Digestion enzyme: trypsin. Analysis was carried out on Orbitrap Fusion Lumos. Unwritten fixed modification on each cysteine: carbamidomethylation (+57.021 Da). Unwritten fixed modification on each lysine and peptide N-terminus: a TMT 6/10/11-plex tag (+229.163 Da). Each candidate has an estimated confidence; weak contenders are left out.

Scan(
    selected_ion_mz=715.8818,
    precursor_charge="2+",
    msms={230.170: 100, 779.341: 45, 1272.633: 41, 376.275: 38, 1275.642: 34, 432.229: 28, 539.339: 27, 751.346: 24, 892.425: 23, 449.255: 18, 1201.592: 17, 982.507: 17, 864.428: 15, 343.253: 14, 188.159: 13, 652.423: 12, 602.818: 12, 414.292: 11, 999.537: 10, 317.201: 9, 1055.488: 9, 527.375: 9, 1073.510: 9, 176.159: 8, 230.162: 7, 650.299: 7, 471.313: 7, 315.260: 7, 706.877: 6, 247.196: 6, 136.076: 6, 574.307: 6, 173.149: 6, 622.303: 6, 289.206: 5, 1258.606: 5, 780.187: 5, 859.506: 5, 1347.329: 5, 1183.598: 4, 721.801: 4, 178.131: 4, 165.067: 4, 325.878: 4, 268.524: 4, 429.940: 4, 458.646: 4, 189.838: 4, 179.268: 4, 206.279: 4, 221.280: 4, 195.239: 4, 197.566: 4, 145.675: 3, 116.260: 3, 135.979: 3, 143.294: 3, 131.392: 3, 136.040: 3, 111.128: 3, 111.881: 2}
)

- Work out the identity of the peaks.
  376.275 -> y1 +K; 539.339 -> y2 +Y; 652.423 -> y3 +I; 999.537 -> y5 +W[+31.9898]E; 317.201 -> b1 +S; 432.229 -> b2 +D; 650.299 -> b3 +W[+31.9898]; 779.341 -> b4 +E; 892.425 -> b5 +I; 1055.488 -> b6 +Y; 982.507 -> y5-NH3; 289.206 -> a1; 622.303 -> a3; 751.346 -> a4; 864.428 -> a5; 706.877 -> parent-H2O++; 136.076 -> Y immonium; 230.170 -> whole tag

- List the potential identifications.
  1. SDW[+31.9898]EIYK | 90%

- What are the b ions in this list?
  b1, b2, b3, b4, b5 and b6.